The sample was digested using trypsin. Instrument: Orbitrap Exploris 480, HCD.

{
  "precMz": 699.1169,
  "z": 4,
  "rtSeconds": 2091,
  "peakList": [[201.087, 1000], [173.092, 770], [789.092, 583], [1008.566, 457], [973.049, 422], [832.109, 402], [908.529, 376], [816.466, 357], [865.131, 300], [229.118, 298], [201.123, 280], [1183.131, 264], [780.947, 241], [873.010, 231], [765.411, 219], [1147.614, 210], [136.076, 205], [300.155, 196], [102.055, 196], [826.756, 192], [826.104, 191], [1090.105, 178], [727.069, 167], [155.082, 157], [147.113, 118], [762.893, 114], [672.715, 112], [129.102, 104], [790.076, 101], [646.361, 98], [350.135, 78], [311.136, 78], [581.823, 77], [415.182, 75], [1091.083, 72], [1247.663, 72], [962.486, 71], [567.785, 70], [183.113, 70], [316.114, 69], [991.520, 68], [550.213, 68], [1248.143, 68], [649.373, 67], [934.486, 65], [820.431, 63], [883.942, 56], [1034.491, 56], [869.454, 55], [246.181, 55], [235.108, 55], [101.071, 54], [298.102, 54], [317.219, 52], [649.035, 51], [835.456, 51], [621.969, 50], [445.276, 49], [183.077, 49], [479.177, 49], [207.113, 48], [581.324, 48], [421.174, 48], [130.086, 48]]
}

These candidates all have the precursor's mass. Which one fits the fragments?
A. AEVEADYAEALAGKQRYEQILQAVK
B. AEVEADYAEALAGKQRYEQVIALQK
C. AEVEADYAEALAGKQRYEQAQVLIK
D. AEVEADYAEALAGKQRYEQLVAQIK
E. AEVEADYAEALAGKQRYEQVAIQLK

A
Match counts for b and y ions: 23 for A, 20 for B, 20 for C, 20 for D and 20 for E.

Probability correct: 99%
What each peak is:
101.071 → imm(Q)
102.055 → imm(E)
129.102 → y1-H2O
130.086 → y1-NH3
136.076 → imm(Y)
147.113 → y1
173.092 → a2
183.077 → b2-H2O
201.087 → b2
201.123 → internal-EV-CO
207.113 → internal-YA-CO
229.118 → internal-EV
235.108 → internal-YA
246.181 → y2
298.102 → internal-EAD-H2O
300.155 → b3
316.114 → internal-EAD
317.219 → y3
350.135 → internal-ADY
415.182 → internal-VEAD
421.174 → internal-YEQ
445.276 → y4
479.177 → internal-EADY
649.035 → y17^3
649.373 → y17^3 13C
672.715 → y18^3
727.069 → y19^3
765.411 → y20^3
780.947 → y13^2
789.092 → y21^3
816.466 → y14^2
832.109 → y22^3
865.131 → y23^3
873.010 → y15^2
908.529 → y16^2
973.049 → y17^2
1008.566 → y18^2
1090.105 → y19^2
1147.614 → y20^2
1183.131 → y21^2
1247.663 → y22^2